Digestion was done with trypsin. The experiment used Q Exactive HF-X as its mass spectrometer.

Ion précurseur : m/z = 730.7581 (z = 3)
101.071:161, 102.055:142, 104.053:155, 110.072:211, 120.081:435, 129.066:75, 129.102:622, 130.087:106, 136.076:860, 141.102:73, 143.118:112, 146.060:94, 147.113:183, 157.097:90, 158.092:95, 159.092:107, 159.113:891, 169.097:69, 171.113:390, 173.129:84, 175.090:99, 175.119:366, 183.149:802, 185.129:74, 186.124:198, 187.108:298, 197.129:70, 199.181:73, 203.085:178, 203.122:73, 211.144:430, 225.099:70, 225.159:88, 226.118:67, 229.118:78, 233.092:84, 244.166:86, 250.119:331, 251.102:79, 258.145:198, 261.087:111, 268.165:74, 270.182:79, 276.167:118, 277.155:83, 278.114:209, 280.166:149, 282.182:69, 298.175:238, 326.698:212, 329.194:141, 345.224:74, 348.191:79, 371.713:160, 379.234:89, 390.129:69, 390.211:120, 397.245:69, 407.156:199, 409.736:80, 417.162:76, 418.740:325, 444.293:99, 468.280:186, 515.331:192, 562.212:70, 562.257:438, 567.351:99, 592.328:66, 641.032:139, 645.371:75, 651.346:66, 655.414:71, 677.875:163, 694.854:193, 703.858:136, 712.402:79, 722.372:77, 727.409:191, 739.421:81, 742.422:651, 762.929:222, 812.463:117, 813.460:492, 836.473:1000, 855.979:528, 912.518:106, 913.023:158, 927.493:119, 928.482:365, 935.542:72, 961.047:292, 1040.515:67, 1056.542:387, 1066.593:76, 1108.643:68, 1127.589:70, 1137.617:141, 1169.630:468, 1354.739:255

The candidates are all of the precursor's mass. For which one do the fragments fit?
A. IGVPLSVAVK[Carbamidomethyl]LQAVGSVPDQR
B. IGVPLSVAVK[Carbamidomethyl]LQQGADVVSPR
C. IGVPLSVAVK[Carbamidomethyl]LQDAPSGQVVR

IGVPLSVAVK[Carbamidomethyl]LQDAPSGQVVR, listed as C.

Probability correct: 90%
Matched peaks:
101.071: imm Q
143.118: a2
158.092: y1-NH3
171.113: b2
175.119: y1
258.145: SVA internal
270.182: b3
280.166: PLS-H2O internal
298.175: PLS internal
371.713: y7²⁺
397.245: VPLS internal
468.280: PLSVA internal
567.351: b6
641.032: y18³⁺
645.371: y6
677.875: y12²⁺
727.409: y13²⁺
742.422: y7
762.929: y14²⁺
812.463: y15²⁺
813.460: y8
836.473: b17-H2O²⁺
855.979: y16²⁺
912.518: y17²⁺
913.023: y17²⁺ iso1
928.482: y9
961.047: y18²⁺
1056.542: y10
1169.630: y11
1354.739: y12